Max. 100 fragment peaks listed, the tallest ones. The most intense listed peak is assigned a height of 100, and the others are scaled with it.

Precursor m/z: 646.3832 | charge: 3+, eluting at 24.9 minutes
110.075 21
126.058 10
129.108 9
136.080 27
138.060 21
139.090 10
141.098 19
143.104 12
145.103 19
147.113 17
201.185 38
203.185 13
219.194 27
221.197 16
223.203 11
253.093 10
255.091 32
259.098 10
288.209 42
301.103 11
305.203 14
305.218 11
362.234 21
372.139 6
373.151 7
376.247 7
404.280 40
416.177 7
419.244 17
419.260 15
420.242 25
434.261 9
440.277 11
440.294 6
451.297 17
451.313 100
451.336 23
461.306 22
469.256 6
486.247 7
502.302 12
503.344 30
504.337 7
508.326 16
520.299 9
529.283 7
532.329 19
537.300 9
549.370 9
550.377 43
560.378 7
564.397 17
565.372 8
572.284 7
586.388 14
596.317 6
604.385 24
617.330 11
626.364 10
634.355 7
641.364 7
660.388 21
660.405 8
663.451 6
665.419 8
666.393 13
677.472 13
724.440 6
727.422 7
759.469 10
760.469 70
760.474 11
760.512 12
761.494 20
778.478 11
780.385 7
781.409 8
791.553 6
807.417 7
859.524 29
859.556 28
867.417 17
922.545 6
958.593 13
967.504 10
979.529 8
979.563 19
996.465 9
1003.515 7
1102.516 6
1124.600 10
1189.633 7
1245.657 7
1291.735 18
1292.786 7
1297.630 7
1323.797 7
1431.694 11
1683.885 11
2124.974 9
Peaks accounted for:
  404.28 b1
  451.31 y1
  503.34 b2
  550.38 y2
  586.39 b3-H2O
  604.39 b3
  663.45 y3
  760.47 b5
  778.48 y4
  859.56 b6
  922.55 y6
  979.56 y7
ID: [iTRAQ8plex]-VVTVGVVGGSDLVK[iTRAQ8plex]
ID confidence: near certain, 99%
Next best: -
Formula: C73[13C]14H153N21[15N]2O25 | Mass error: -27.9 ppm

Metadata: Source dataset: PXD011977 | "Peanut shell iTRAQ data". This sample is of Arachis hypogaea origin. Experimental condition: run type: fraction series; material: shell; extract: high-pH reversed-phase peptide fraction; itraq channels: mixed treatment conditions. The protein sample was treated with trypsin for digestion. The spectra were recorded on TripleTOF 5600.